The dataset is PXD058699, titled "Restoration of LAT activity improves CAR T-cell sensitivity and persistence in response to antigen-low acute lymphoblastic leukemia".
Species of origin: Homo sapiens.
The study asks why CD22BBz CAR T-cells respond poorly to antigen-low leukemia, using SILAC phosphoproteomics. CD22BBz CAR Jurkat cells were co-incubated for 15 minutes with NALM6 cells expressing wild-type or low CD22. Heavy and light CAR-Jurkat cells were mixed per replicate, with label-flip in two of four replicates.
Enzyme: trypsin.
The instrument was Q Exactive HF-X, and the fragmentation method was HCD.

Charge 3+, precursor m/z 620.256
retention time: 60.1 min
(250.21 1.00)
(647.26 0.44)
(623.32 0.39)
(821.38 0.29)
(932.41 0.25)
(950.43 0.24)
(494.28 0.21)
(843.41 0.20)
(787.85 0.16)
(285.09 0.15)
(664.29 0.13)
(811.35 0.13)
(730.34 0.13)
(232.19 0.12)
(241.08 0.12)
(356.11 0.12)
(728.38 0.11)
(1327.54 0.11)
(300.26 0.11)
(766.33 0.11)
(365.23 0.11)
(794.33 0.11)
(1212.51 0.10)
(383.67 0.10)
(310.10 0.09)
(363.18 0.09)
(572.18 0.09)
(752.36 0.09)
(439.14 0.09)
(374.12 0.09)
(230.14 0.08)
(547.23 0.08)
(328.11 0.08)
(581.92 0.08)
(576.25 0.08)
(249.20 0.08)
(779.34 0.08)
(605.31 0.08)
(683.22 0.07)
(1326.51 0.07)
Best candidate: WDK(+4.03)DDFES(+79.97)EEEDVK(+4.03) [99%]
PTMs: a SILAC label on K3, phosphorylation on S8 and a SILAC label on K14 | Chemical formula: C76H100[2H]8N17O35P | Matched intensity: 66% | Bonds covered: 7 of 13 | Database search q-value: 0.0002 | Protein: E3 ubiquitin-protein ligase RBBP6 (RBBP6, Q7Z6E9) | Taxon: Homo sapiens | Order not shown by the fragments: W1-D5, E7-S8, V13-K14
Peak labels:
- 232.19: y2-H2O
- 250.21: y2
- 356.11: internal EED-H2O
- 363.18: internal DK(+4.03)D
- 365.23: y3
- 374.12: internal EED
- 494.28: y4
- 605.31: y5-H2O
- 623.32: y5
- 647.26: b5-NH3
- 664.29: b5
- 730.34: y12-H3PO4^2+
- 752.36: y6
- 787.85: y13-H3PO4^2+
- 794.33: b6-NH3
- 811.35: b6
- 821.38: y7-H3PO4
- 950.43: y8-H3PO4
- 1212.51: y10-H3PO4
- 1327.54: y11-H3PO4